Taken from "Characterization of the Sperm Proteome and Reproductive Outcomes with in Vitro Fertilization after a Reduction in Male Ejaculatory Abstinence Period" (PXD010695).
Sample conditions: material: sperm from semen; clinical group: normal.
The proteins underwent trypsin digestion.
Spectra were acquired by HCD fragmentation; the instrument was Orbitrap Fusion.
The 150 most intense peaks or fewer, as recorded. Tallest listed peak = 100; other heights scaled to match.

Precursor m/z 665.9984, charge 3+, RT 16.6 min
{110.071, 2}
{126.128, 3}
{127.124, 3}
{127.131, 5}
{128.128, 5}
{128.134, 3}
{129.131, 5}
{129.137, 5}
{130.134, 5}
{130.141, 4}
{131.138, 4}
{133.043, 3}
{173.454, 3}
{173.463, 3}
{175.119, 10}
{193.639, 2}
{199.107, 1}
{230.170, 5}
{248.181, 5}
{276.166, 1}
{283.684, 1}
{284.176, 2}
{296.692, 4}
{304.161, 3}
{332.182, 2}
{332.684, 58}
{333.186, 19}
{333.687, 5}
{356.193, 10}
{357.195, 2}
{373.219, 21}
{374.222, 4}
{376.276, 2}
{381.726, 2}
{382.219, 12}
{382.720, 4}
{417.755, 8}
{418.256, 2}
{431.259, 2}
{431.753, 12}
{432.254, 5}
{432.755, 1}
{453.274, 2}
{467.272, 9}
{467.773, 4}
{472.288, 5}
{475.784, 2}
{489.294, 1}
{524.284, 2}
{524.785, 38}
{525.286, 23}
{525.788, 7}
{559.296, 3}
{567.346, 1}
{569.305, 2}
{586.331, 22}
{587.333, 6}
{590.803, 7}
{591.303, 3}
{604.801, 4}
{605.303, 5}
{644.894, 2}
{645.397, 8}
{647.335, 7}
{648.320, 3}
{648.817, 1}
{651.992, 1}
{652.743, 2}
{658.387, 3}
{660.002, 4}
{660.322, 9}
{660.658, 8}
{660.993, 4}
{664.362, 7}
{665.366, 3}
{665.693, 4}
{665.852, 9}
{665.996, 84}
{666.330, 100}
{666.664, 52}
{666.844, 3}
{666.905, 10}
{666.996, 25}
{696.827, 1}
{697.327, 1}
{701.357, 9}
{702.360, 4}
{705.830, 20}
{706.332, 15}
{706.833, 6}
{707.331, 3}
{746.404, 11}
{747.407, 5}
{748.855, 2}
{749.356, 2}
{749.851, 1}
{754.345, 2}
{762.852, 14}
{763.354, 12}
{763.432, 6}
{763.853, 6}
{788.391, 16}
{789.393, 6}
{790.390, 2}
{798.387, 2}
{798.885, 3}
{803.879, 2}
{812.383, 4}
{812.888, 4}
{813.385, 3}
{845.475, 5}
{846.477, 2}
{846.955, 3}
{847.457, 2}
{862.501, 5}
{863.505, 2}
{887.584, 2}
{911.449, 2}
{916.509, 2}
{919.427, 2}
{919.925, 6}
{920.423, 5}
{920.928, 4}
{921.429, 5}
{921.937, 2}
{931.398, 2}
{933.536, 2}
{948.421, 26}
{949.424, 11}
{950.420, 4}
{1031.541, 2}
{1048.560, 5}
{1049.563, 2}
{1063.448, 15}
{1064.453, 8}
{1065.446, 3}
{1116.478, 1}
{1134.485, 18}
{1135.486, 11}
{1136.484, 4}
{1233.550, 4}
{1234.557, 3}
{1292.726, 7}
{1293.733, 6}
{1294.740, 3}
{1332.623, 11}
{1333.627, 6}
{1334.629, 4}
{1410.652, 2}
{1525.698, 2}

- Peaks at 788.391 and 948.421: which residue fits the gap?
  The gap equals 160.030 and corresponds to cysteine (C) with carbamidomethylation, which has a residue mass of 160.031.

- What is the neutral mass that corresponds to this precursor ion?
  1994.973 Da, which is the difference m/z − 1.00728 multiplied by 3.

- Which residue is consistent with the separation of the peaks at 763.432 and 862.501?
  Gap 99.069: valine (V), residue mass 99.068.

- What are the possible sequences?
  [+229.1629]-RYDVVADC[+57.0215]SDNVPTR
Probability correct: 99%

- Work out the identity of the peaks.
  - p+++ 13C, 666.330
- p+++, 665.996
- b3++, 332.684
- p+++ 13C2, 666.664
- b7++, 524.785
- y8, 948.421
- p+++ 13C3, 666.996
- b7++ 13C, 525.286
- y5, 586.331
- y3, 373.219
- b10++, 705.830
- b3++ 13C, 333.186
- y10, 1134.485
- y7, 788.391
- y9, 1063.448
- b10++ 13C, 706.332
- b11++, 762.852
- b5++, 431.753
- b4++, 382.219
- b11++ 13C, 763.354
- y8 13C, 949.424
- y12, 1332.623
- y10 13C, 1135.486
- b4-NH3, 746.404
- y3-NH3, 356.193
- y1, 175.119
- y6, 701.357
- b6++, 467.272
- p-NH3+++, 660.322
- p-NH3+++ 13C, 660.658
- y9 13C, 1064.453
- b3, 664.362
- b3-NH3, 647.335
- b7++ 13C2, 525.788
- b10++ 13C2, 706.833
- b11++ 13C2, 763.853
- y12 13C, 1333.627
- y5 13C, 587.333
- b4, 763.432
- y7 13C, 789.393
- b5-NH3, 845.475
- reporter, 127.131
- reporter, 129.131
- b5, 862.501
- cleaved tag, 230.170
- b7, 1048.560
- reporter, 129.137
- reporter, 128.128
- b4-NH3 13C, 747.407
- reporter, 130.134
- b8++ 13C, 605.303
- y4, 472.288
- b3++ 13C2, 333.687
- b5++ 13C, 432.254
- reporter, 130.141
- y11, 1233.550
- y10 13C2, 1136.484
- y3 13C, 374.222
- b4++ 13C, 382.720
- y6 13C, 702.360
- reporter, 131.138
- b6++ 13C, 467.773
- b12++ 13C, 812.888
- p-NH3+++ 13C2, 660.993
- y12 13C2, 1334.629
- y8 13C2, 950.420
- b12++, 812.383
- b8++, 604.801
- y11 13C, 1234.557
- b3 13C, 665.366
- b9++, 648.320
- reporter, 127.124
- b12++ 13C2, 813.385
- b10++ 13C3, 707.331
- reporter, 126.128
- reporter, 128.134
- imm C(cam), 133.043
- b5-NH3 13C, 846.477
- y8-NH3, 931.398
- b11-NH3++, 754.345
- b7-NH3, 1031.541
- b7 13C, 1049.563
- y7 13C2, 790.390
- b5 13C, 863.505
- y3-NH3 13C, 357.195
- b6, 933.536
- b1++, 193.639
- b12-NH3++, 803.879
- b10, 1410.652
- y5-NH3, 569.305
- b6-NH3, 916.509
- b10-H2O++, 696.827
- b9++ 13C, 648.817
- b5++ 13C2, 432.755
- b10-H2O++ 13C, 697.327
- y2, 276.166
- y10-H2O, 1116.478
- int(PT), 199.107

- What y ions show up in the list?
  y1, y2, y3, y4, y5, y6, y7, y8, y9, y10, y11 and y12.

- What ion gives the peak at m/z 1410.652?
  The ion at m/z 1410.652 is b10, corresponding to the first 10 residues (RYDVVADCSD), charge 1+.

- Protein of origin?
  Adenylyltransferase and sulfurtransferase MOCS3 (MOCS3, O95396), residues 172 to 186.